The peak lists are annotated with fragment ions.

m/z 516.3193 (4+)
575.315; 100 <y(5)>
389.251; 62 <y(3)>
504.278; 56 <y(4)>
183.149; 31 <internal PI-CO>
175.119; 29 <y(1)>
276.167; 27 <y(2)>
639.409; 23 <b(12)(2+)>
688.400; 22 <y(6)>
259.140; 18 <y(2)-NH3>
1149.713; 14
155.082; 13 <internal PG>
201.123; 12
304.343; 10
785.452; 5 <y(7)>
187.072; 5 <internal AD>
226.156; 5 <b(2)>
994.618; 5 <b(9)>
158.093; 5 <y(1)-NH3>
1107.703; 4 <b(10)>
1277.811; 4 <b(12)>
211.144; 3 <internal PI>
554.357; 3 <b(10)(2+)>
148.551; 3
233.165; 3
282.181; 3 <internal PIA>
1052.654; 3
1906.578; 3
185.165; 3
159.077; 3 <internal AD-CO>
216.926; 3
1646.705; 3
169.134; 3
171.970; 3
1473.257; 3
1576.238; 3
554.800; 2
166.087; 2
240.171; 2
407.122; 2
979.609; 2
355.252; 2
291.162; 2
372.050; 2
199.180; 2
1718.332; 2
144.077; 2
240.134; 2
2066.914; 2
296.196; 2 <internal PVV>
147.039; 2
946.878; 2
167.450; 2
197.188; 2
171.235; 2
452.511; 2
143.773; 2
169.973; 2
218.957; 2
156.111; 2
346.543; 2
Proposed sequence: KPGFIRPVVLLGPIADITR, probability 0.99
Explained intensity: 78%; Bond coverage: 10 of 18; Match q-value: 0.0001; Residues whose order the peaks leave open: K1-P2, G3-V9, L11-G12

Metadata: Digestion protease: trypsin. Acquisition was done on Q Exactive.